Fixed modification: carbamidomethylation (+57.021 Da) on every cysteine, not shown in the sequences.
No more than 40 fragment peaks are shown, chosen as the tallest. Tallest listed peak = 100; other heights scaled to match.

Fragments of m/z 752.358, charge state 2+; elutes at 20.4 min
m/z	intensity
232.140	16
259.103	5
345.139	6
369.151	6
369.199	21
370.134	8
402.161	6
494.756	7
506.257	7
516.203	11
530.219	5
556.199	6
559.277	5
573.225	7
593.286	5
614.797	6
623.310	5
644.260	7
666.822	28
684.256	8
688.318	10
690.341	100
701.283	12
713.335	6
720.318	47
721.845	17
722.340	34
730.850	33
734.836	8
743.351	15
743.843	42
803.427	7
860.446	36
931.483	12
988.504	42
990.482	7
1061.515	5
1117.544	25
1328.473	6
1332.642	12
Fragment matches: 232.14 y2+, 259.10 b2+, 345.14 SQE internal, 369.15 b3-H2O+, 369.20 y3+, 370.13 b3-NH3+, 402.16 SQEG internal, 494.76 y10++, 506.26 y4+, 516.20 b4+, 556.20 b5-NH3+, 559.28 y11++, 573.23 b5+, 593.29 y5+, 614.80 y12-NH3++, 623.31 y12++, 644.26 b6+, 666.82 y13++, 684.26 b7-NH3+, 690.34 y6+, 701.28 b7+, 743.35 parent-H2O++, 743.84 parent-NH3++, 803.43 y7+, 860.45 y8+, 931.48 y9+, 988.50 y10+, 1117.54 y11+, 1332.64 y13+
Candidate: (+43.01)-QSQEGAGLPSHHGR [0.99]
Modified residues: carbamylation on the N-terminus; Calculated mass: 1502.6975 Da; Explained intensity: 73%; Order not fixed by the main ion series: G13-R14

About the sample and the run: Organism of origin: Homo sapiens. Conditions of this sample: strain: BT-474; material: cultured breast cancer cells; extract: full proteome, hydrophilic strong anion exchange fractionation; fraction: 5. Enzyme: trypsin. MS/MS fragmentation: HCD.